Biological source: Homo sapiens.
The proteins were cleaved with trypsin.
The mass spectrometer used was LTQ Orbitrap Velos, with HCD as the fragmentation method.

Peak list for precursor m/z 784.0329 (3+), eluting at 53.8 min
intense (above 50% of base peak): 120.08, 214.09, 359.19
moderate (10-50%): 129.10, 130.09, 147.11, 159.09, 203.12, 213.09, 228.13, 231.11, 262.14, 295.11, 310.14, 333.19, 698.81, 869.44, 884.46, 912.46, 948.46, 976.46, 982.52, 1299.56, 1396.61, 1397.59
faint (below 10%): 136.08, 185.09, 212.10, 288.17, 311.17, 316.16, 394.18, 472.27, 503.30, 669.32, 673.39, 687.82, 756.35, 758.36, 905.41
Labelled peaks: 147.11 (y1+ +K) | 333.19 (y2+ +W) | 503.30 (y4+ +AV) | 1299.56 (y11+) | 1396.61 (y12+ +P) | 698.81 (y12++) | 295.11 (b2+ +FM[Oxidation]) | 394.18 (b3+ +V) | 129.10 (y1-H2O+) | 130.09 (y1-NH3+) | 316.16 (y2-NH3+) | 231.11 (b2-CH4SO+) | 212.10 (int. PN) | 228.13 (int. VQ) | 120.08 (immonium F) | 159.09 (immonium W)
Match: FM[Oxidation]VQTIFAPPNTSDMEAVWK + a sodium ion in place of a proton (+21.982 Da) (site open) (tentative)
Precursor neutral mass: 2349.077 Da